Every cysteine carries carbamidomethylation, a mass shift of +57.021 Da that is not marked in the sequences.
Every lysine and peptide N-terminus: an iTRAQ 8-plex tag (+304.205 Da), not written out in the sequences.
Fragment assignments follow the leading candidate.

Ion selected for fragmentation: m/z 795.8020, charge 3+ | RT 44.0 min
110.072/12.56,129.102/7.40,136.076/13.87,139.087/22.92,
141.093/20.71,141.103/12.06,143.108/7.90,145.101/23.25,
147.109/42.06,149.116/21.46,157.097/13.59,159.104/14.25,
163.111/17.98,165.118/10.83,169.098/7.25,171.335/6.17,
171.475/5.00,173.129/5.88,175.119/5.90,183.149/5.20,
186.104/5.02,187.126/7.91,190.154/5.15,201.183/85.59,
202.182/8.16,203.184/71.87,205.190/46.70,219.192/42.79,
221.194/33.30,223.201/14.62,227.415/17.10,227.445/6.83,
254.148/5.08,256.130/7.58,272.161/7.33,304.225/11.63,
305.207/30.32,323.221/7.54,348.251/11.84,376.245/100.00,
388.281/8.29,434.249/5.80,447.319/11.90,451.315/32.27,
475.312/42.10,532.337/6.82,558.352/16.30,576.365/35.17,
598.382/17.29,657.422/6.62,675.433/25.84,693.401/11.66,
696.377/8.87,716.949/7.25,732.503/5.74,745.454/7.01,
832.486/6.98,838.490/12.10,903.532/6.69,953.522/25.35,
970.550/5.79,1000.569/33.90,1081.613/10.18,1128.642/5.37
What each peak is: y1 451.315, y2 598.382, y3 745.454, y4 832.486, y5 903.532, y6 1000.569, y7(2+) 716.949, b1 376.245, b2 475.312, b3 576.365, b4 675.433, b5 838.490, b6 953.522, b3-H2O 558.352, b4-H2O 657.422, a1 348.251, a2 447.319, PAS internal 256.130, imm Y 136.076
Top hit: AVTVYDKPASFFK
ID confidence: confident
Modified residues: only the fixed ones | Formula: C92[13C]21H177N24[15N]3O28 | Error: -1.3 ppm | Explained intensity: 36% | Cleavages seen: 12 of 12

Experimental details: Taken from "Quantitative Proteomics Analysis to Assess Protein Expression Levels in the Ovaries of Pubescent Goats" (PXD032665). Sample from Capra hircus. Sample conditions: strain: Anhui white goat; material: ovary; itraq mix: prepubertal and pubertal ovaries. Peptides were produced with trypsin as the protease. Spectrometer: Q Exactive HF.